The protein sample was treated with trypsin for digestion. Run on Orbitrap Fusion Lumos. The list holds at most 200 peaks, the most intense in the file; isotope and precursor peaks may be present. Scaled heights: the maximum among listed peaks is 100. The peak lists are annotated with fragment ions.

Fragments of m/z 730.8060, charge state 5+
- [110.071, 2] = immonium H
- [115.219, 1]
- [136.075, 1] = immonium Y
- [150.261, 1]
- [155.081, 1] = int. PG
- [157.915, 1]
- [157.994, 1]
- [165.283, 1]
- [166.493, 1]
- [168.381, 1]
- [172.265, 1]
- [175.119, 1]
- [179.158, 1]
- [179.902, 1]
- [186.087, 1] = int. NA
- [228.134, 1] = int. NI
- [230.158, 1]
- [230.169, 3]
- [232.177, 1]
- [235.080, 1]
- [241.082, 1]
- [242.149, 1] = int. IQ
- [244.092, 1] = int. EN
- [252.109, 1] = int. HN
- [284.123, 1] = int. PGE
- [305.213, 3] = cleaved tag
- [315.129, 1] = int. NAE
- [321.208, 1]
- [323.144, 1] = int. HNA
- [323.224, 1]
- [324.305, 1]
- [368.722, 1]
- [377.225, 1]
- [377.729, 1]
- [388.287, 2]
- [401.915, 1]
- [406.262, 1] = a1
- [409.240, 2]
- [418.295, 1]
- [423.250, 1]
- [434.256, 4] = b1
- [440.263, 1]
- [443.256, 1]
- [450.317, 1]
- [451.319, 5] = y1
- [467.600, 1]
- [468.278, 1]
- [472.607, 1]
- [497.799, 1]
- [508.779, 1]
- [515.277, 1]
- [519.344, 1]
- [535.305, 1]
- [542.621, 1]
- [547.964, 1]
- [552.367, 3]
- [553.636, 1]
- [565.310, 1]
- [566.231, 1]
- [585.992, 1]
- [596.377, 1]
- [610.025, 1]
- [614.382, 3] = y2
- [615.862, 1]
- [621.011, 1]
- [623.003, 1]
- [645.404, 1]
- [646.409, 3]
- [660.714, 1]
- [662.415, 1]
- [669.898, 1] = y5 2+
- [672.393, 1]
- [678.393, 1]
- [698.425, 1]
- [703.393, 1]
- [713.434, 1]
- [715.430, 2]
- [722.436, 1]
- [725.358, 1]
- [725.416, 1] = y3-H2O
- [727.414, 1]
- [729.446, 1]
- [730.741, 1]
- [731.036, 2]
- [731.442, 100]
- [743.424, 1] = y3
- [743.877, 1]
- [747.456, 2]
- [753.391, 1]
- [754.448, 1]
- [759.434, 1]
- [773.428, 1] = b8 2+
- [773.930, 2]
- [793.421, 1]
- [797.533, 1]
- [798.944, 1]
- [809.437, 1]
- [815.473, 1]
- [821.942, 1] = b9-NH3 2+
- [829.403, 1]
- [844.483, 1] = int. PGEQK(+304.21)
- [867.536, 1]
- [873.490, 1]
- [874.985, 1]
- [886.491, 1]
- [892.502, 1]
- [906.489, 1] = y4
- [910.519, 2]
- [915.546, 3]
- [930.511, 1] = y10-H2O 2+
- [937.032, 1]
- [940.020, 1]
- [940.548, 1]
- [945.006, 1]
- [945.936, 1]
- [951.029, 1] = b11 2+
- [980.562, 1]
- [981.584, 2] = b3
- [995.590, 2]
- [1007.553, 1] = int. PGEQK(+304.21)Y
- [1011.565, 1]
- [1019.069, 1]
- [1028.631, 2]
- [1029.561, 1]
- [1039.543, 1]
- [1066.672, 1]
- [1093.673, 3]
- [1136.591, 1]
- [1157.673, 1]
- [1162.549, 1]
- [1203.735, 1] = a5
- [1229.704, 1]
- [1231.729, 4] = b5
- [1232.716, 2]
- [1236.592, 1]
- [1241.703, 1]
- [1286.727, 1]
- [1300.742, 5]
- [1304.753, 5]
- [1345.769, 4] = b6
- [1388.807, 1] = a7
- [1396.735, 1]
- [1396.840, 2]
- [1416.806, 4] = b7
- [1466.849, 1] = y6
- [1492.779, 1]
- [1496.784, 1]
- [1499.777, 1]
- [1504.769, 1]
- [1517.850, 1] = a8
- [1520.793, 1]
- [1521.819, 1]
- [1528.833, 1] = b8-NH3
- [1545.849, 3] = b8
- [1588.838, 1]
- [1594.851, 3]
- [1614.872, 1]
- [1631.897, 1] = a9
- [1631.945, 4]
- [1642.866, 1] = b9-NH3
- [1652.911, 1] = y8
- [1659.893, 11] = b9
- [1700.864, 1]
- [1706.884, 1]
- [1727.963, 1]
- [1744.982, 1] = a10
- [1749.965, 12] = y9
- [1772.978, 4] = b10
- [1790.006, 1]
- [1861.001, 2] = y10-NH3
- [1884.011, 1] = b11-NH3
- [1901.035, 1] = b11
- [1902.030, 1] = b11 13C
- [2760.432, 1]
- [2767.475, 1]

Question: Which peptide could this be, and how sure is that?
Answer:
1. (+304.21)-EDK(+304.21)IHNAENIQPGEQK(+304.21)YEYK(+304.21) (prob. 0.99)

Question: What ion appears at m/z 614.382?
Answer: The peak at m/z 614.382 is y2: the last 2 residues (YK), charge 1+.

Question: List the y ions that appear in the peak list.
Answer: y1, y2, y3, y4, y5, y6, y8 and y9.

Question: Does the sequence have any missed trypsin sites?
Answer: 2 skipped, after K3 and K16.